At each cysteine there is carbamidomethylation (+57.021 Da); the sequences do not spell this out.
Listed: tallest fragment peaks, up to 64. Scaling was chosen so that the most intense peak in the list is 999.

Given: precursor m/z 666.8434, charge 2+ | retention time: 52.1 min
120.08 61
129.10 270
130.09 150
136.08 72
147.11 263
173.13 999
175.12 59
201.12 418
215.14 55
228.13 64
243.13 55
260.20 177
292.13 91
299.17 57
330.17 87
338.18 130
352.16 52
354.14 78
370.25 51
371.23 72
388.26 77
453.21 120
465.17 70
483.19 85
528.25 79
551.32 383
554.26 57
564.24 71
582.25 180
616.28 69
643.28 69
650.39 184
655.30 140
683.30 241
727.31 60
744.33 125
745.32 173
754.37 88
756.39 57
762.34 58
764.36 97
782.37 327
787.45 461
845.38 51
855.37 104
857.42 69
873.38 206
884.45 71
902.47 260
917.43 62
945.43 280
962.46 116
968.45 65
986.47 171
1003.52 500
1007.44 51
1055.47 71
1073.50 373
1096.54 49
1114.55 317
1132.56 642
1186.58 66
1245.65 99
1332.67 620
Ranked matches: {"SLETDHVYQIK": "99%"}
Modifications: none; Chemical formula: C59H93N15O20; Error: +0.1 ppm; Matched intensity: 78%; Bond coverage: 10 of 10; Residues the ladder does not order: none
Annotated peaks: 147.11 = y_1 +K | 260.20 = y_2 +I | 388.26 = y_3 +Q | 551.32 = y_4 +Y | 650.39 = y_5 +V | 787.45 = y_6 +H | 902.47 = y_7 +D | 1003.52 = y_8 +T | 1132.56 = y_9 +E | 1245.65 = y_10 +L | 201.12 = b_2 +SL | 330.17 = b_3 +E | 683.30 = b_6 +TDH | 782.37 = b_7 +V | 945.43 = b_8 +Y | 1073.50 = b_9 +Q | 1186.58 = b_10 +I | 129.10 = y_1-H2O | 130.09 = y_1-NH3 | 370.25 = y_3-H2O | 371.23 = y_3-NH3 | 1114.55 = y_9-H2O | 764.36 = b_7-H2O | 173.13 = a_2 | 655.30 = a_6 | 754.37 = a_7 | 917.43 = a_8 | 1332.67 = parent | 215.14 = internal LE-CO | 243.13 = internal LE | 292.13 = internal YQ | 352.16 = internal DHV | 354.14 = internal TDH | 453.21 = internal TDHV | 483.19 = internal ETDH | 528.25 = internal HVYQ | 136.08 = immonium Y

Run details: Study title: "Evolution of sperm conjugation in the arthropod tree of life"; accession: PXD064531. Sample details: organism: Cuerna striata; material: spermatostyles (pooled from several males); extract: SDS-PAGE gel slice, in-gel tryptic digest; fraction: gel slice 2. Peptides were generated by digestion with trypsin. What were the spectra measured on? Orbitrap Fusion Lumos.